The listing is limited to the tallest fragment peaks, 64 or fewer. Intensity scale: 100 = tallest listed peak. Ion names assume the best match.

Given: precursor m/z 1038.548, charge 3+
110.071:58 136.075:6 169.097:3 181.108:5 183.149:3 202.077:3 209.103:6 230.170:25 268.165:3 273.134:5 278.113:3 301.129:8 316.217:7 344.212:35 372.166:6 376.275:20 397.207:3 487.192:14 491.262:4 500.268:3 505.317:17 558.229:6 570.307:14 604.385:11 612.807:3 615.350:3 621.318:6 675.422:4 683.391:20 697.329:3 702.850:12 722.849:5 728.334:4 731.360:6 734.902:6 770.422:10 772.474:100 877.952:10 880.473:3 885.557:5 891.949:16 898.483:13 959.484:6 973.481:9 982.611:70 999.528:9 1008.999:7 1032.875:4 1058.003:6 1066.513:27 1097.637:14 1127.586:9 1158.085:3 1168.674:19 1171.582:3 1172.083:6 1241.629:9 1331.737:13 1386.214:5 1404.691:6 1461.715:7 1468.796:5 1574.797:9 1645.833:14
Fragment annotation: Imm-H 110.071 | Imm-Y 136.075 | int. PA 169.097 | int. AH-CO 181.108 | int. AH 209.103 | whole tag 230.170 | int. PAV 268.165 | int. HY-CO 273.134 | int. NY 278.113 | int. HY 301.129 | a1 316.217 | b1 344.212 | int. AHY 372.166 | y1 376.275 | int. ADPI 397.207 | int. HYAD 487.192 | y2 505.317 | b3 570.307 | y3 604.385 | y4 675.422 | b4 683.391 | y11++ 734.902 | b5 770.422 | y5 772.474 | b6-H2O 880.473 | y6 885.557 | b14++ 891.949 | b6 898.483 | b15++ 973.481 | y7 982.611 | b7 999.528 | b16++ 1008.999 | p-NH3+++ 1032.875 | b17-NH3++ 1058.003 | b17++ 1066.513 | y8 1097.637 | b8 1127.586 | y9 1168.674 | b19++ 1171.582 | b19++ isotope 1172.083 | b9 1241.629 | y10 1331.737 | b10 1404.691 | b11 1461.715 | y11 1468.796 | b12 1574.797 | b13 1645.833
Assignment: [TMT6plex]-NPELSQTQNYGLAHYADPIPAVEK[TMT6plex]
Assignment confidence: confident
Modifications: a TMT 6/10/11-plex tag on the N-terminus and a TMT 6/10/11-plex tag on K24
Share of listed intensity explained: 89%
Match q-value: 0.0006
Neutral mass: 3112.622 Da
Order not shown by the fragments: P2-E3

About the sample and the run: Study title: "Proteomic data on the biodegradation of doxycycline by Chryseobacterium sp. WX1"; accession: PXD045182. The sample comes from Chryseobacterium sp. P567. Sample conditions: strain: WX1; material: cells; time: 24 h; medium: doxycycline degradation medium. Digestion: trypsin. Fragment spectra were generated by HCD and measured on Orbitrap Exploris 480.